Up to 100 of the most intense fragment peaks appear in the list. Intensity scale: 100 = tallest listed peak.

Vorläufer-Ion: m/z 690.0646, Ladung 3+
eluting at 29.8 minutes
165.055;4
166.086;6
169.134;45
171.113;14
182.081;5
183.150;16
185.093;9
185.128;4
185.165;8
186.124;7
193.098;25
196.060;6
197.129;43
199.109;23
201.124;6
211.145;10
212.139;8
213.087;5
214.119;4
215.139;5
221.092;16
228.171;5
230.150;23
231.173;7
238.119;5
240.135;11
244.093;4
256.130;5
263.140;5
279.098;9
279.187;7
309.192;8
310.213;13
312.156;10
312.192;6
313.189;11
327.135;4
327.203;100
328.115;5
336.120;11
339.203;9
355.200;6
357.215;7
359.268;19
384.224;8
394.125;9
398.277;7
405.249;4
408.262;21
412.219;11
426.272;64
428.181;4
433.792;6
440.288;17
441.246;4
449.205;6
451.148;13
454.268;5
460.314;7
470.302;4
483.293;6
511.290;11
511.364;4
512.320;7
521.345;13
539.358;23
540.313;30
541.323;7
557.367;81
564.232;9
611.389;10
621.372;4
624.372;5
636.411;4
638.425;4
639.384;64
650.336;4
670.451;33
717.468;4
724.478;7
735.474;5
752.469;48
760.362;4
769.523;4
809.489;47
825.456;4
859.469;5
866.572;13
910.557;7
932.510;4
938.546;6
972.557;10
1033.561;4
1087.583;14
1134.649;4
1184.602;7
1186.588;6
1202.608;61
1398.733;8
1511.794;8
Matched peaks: y2 at 231.173; y3 at 359.268; y4 at 460.314; y5 at 557.367; y5^2 at 279.187; y6 at 670.451; y7 at 769.523; y8 at 866.572; y8^2 at 433.792; b2 at 186.124; b4 at 384.224; b5 at 441.246; b6 at 540.313; b7 at 639.384; b8 at 752.469; b9 at 809.489; b9^2 at 405.249; b10 at 972.557; b11 at 1087.583; b12 at 1202.608; b13^2 at 650.336; b14 at 1398.733; y5-H2O at 539.358; b7-H2O at 621.372; b12-H2O at 1184.602; a6 at 512.320; a7 at 611.389; a8 at 724.478; int GPT-H2O at 238.119; int GPT at 256.130; int PTK-H2O at 309.192; int PVL at 310.213; int DPV at 312.156; int LPT at 312.192; int PTK at 327.203; int DDP at 328.115; int GYD at 336.120; int PTGV at 355.200; int TGVV at 357.215; int YDD at 394.125; int PTKV at 426.272; int LPTK at 440.288; int IGYD at 449.205; int GYDD at 451.148; int PTGVV at 454.268; int PVLPTK at 636.411
Possible peptides: {"KGPTGVVIGYDDPVLPTKVL": "99%"}
Formula: C96H158N22O28 | Bonds covered: 16 of 19 | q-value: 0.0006 | Source protein: Multifunctional fusion protein (rplJL, A0A0K2G9H7) | Residues: 75-94 | Taxon: Nitrospira moscoviensis | Stretches of unproven order: K1-G2, P3-T4, V19-L20

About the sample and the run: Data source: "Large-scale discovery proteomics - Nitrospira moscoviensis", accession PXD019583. Organism of origin: Nitrospira moscoviensis. The sample: strain: M-1; genome: NZ_CP011801.1; material: cells; medium: NOB mineral salts medium with nitrite; setting: membrane bioreactor, steady state; extract: membrane protein fraction (DDM solubilised). Protein digestion was performed with chymotrypsin. Source instrument: Q Exactive.